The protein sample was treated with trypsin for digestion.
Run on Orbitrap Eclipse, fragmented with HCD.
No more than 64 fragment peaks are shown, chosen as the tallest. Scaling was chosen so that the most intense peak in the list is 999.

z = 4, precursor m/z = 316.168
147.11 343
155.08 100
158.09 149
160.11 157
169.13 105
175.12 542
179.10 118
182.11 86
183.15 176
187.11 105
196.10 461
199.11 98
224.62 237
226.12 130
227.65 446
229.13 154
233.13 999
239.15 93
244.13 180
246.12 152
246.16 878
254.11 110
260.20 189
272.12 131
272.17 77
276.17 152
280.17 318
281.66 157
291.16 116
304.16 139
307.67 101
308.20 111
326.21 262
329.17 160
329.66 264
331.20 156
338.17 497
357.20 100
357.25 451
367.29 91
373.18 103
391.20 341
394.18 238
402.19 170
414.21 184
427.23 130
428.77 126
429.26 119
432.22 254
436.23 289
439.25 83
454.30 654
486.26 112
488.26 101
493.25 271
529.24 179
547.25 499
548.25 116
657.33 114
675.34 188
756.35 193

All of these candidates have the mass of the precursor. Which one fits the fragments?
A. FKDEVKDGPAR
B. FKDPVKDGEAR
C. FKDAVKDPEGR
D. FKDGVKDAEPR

Option B.

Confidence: 99%
Peaks accounted for:
y1-17	158.09
y1	175.12
y3-18(2+)	179.10
b3(2+)	196.10
y2-17	229.13
internal KD	244.13
y2	246.16
b2	276.17
y8(3+)	291.16
y6-18(2+)	329.17
y6-17(2+)	329.66
y6(2+)	338.17
b3-18	373.18
b3	391.20
y4-18	414.21
y8-18(2+)	427.23
y4	432.22
y8(2+)	436.23
b4	488.26
y5-18	529.24
y5	547.25
y6-18	657.33
y6	675.34
Probable second peptide in the scan: AQHGVPPLK, charge 3, m/z 316.19; its peaks: y1 147.11, y2 260.20, y3 357.25, b4 394.18, y4 454.30, b5 493.25